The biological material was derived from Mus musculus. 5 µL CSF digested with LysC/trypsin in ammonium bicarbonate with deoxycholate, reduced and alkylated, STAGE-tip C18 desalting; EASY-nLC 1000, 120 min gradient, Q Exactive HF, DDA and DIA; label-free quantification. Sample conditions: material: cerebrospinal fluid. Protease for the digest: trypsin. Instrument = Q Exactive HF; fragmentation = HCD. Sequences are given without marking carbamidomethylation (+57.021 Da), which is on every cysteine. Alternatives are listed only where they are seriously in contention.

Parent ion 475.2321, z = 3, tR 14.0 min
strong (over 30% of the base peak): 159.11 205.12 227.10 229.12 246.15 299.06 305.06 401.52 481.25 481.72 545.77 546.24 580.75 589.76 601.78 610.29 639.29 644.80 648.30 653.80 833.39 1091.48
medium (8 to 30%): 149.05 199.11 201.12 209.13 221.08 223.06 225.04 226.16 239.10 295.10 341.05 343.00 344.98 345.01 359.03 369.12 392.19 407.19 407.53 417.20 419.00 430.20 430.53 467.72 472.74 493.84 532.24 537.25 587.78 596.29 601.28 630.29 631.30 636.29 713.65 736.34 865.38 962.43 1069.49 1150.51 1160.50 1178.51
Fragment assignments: 205.12 [y2 +SV] | 1069.49 [y9] | 648.30 [y11++ +PE] | 226.16 [b2 +KP] | 481.25 [b8++] | 545.77 [b9++ +E] | 610.29 [b10++ +E] | 653.80 [b11++ +S] | 639.29 [y11-H2O++] | 209.13 [b2-NH3] | 472.74 [b8-NH3++] | 537.25 [b9-NH3++] | 601.28 [b10-H2O++] | 601.78 [b10-NH3++] | 644.80 [b11-H2O++]
Best match: KPETDRPHEESV (99%)
Elemental formula: C59H94N18O23
Monoisotopic mass: 1422.6739 Da
Matched intensity: 34%
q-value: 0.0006
From protein: Inter-alpha-trypsin inhibitor heavy chain H5 (Itih5, Q8BJD1)
Position in protein: 941-952
Protein's organism: Mus musculus
Precursor neutral mass: 1422.674 Da
Residues the ladder does not order: T4-H8